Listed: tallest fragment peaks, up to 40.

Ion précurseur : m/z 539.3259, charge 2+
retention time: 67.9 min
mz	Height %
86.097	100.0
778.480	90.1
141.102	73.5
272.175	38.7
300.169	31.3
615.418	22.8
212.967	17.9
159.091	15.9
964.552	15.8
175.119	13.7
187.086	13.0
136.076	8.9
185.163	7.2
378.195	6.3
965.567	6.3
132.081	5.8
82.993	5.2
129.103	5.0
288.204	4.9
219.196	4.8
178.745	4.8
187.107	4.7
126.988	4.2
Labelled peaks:
mz,ion
175.12,y1
288.20,y2
615.42,y5
778.48,y6
964.55,y7
300.17,b2
272.18,a2
86.10,immonium L/I
136.08,immonium Y
159.09,immonium W
Proposed peptide: IWYTLIIR
Certainty: confident
PTMs: none | Molecular formula: C54H84N12O11 | Calculated monoisotopic mass: 1076.6383 Da | Precursor error: -0.9 ppm | Explained intensity: 68% | Bonds covered: 5 of 7 | Protein match: Solute carrier family 15 member 2 (SLC15A2, A0AAA9RUG7) | Taxon: Bos taurus

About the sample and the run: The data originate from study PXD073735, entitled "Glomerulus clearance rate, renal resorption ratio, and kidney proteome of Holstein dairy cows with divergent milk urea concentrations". The sample was sourced from Bos taurus. Conditions of this sample: strain: German Holstein; material: kidney cortex and medulla; medium: total mixed ration, 15% crude protein. Proteolysis was carried out with trypsin. Acquisition was done on Q Exactive HF.